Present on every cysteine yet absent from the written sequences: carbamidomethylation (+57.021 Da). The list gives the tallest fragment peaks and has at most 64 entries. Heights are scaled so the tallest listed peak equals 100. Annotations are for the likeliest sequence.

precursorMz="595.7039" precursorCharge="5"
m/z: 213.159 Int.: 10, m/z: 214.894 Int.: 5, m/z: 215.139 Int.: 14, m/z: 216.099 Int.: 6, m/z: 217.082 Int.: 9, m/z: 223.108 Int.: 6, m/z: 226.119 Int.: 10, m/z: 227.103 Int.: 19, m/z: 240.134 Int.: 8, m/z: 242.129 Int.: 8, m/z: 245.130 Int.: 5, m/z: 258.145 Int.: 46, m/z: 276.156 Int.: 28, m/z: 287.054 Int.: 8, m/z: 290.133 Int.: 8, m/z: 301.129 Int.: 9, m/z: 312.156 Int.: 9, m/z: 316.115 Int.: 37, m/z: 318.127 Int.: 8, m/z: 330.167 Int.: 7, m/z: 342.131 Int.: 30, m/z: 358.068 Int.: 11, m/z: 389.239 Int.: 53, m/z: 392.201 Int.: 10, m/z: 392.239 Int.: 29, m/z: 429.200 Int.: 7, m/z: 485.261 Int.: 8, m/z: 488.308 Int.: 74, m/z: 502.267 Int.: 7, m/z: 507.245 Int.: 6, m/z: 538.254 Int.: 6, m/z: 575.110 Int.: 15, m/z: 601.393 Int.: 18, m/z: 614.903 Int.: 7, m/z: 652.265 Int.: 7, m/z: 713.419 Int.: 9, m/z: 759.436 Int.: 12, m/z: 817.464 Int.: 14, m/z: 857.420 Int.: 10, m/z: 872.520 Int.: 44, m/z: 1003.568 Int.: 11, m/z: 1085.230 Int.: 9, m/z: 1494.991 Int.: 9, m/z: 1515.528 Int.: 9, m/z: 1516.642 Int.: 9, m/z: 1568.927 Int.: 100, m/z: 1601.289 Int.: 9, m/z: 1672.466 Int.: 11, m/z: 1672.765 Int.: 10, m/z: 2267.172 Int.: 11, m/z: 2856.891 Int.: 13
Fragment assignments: 276.16 (y2 +EK) | 389.24 (y3 +I) | 488.31 (y4 +V) | 601.39 (y5 +L) | 817.46 (y7 +DT) | 316.12 (b3 +AED) | 429.20 (b4 +I) | 857.42 (b7 +YHK) | 258.15 (y2-H2O) | 312.16 (int. DTL-H2O) | 330.17 (int. DTL) | 342.13 (int. PED)
What it could be:
  AEDIYHKADELLKEEFPEDTLVIEK | 90%
Modified residues: none
Error: -0.9 ppm
Intensity explained: 40%
Cleavages seen: 8 of 24
From protein: Spectrin alpha chain (A0A5K4F8H0)
Protein positions: 207-231
Species: Schistosoma mansoni
Stretches of unproven order: A1-D3, Y5-K7, A8-E18, D19-T20, E24-K25

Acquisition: The material is from Schistosoma mansoni. Sample details: material: esophageal fragment; time: adult, 45 days after mouse infection. Protein cleavage by trypsin.